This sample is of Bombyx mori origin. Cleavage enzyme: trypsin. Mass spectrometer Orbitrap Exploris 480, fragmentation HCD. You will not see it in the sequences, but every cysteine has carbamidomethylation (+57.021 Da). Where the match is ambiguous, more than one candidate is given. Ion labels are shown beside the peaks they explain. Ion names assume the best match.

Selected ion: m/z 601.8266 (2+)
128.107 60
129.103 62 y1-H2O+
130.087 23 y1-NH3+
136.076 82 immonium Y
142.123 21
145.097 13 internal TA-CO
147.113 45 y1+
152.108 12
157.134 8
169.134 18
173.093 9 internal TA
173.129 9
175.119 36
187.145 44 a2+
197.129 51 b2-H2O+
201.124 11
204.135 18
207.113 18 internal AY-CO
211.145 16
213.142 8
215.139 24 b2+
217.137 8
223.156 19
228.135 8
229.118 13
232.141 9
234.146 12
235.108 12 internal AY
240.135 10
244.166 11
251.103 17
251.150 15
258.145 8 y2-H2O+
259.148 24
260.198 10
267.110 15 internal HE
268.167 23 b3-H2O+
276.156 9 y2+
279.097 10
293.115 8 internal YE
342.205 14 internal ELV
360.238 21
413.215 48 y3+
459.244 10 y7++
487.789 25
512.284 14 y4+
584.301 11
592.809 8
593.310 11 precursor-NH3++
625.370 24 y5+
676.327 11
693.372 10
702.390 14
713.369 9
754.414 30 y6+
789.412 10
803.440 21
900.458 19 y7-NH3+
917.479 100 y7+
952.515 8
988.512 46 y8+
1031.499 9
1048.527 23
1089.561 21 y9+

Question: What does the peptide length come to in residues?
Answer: The peptide has 10 residues.

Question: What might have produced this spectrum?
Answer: LTAYELVHEK (very strong)

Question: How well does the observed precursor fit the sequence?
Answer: The calculated value is m/z 601.8244, and the resulting error is +3.6 ppm.

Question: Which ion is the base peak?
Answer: You are looking at y7+ at m/z 917.479, which corresponds to the last 7 residues (YELVHEK), charge 1+.

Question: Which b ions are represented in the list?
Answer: b2.